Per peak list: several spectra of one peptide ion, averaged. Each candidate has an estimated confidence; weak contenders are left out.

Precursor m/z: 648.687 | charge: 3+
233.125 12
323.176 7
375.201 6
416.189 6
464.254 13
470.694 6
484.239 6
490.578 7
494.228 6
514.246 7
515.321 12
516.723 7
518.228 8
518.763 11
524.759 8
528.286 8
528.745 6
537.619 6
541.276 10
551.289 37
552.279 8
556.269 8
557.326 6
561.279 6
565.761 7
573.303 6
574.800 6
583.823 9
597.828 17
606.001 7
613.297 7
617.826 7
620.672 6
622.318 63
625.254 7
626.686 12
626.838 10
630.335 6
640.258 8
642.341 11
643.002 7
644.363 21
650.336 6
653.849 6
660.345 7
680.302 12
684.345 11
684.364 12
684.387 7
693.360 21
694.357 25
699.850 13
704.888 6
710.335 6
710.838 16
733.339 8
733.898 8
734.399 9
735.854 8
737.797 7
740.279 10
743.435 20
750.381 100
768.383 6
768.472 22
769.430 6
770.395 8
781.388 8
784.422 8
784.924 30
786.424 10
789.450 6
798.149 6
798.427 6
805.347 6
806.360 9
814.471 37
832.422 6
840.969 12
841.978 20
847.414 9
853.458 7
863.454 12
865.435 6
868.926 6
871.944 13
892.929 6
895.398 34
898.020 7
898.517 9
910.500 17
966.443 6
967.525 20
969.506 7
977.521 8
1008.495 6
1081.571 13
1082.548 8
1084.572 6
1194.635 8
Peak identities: y4 = 464.254, y5 +S = 551.289, y6 +A = 622.318, y7 +A = 693.360, y8 +G = 750.381, y9 +L = 863.454, y10 +N = 977.521, b5 = 556.269, b8 +LQI = 910.500, b9 +G = 967.525, b10 +N = 1081.571, b10^2 = 541.276, b11 +L = 1194.635, b11^2 = 597.828, y8-NH3 = 733.339, y17-NH3^2 = 871.944, b12-NH3^2 = 617.826, a5 = 528.286, parent-NH3^3 = 643.002
Top candidate: LAYAHLQIGNLGAASAAFR
Chance of being right: 99%
Modifications: none
Molecular formula: C88H138N26O24
Monoisotopic mass: 1943.0377 Da
Bond coverage: 9 of 18
Stretches of unproven order: L1-H5, L6-I8, A16-R19

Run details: The analysed material came from Zea mays. The fragments were produced by CID.